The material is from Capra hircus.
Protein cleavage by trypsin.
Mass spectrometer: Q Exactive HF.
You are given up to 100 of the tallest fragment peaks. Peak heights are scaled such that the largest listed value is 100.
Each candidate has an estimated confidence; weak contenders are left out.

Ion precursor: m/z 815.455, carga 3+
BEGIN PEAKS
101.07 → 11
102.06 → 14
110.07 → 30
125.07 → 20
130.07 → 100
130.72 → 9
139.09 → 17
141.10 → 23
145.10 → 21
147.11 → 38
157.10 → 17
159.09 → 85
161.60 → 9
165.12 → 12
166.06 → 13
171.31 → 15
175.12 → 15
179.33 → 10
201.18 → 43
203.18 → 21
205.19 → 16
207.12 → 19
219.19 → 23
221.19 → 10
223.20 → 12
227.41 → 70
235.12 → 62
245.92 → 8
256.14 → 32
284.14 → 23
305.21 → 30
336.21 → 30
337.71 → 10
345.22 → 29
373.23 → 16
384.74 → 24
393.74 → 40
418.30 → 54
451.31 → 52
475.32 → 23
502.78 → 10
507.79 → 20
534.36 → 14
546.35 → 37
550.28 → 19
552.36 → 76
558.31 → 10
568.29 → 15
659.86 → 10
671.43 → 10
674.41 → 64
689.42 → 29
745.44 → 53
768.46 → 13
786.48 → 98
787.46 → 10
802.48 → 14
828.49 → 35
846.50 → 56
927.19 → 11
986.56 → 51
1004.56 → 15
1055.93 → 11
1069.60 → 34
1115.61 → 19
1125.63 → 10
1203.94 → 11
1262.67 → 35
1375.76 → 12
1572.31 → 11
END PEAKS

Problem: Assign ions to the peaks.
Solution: 451.31 y1, 552.36 y2, 689.42 y3, 345.22 y3^2, 786.48 y4, 393.74 y4^2, 1069.60 y6, 418.30 b1, 475.32 b2, 546.35 b3, 674.41 b4, 745.44 b5, 846.50 b6, 1262.67 b9, 1375.76 b10, 534.36 y2-H2O, 336.21 y3-H2O^2, 768.46 y4-H2O, 384.74 y4-H2O^2, 828.49 b6-H2O, 1115.61 b8-H2O, 207.12 int PH-CO, 235.12 int PH, 256.14 int PW-CO, 284.14 int PW, 101.07 immonium Q, 102.06 immonium E, 110.07 immonium H, 159.09 immonium W, 305.21 intact tag

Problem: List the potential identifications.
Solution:
1) (itraq8)-LGAQATWTELPWPHTK(itraq8) (very high, 99%)

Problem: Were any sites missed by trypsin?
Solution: Zero.

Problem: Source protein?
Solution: Hemopexin (A0A8C2RCD5), residues 380 to 395; it is shared, with other genes numbering 1.

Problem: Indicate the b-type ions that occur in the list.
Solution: b1, b2, b3, b4, b5, b6, b9 and b10.

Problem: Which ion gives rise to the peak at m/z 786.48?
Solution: At m/z 786.48 the ion is y4, which denotes the last 4 residues (PHTK), charge 1+.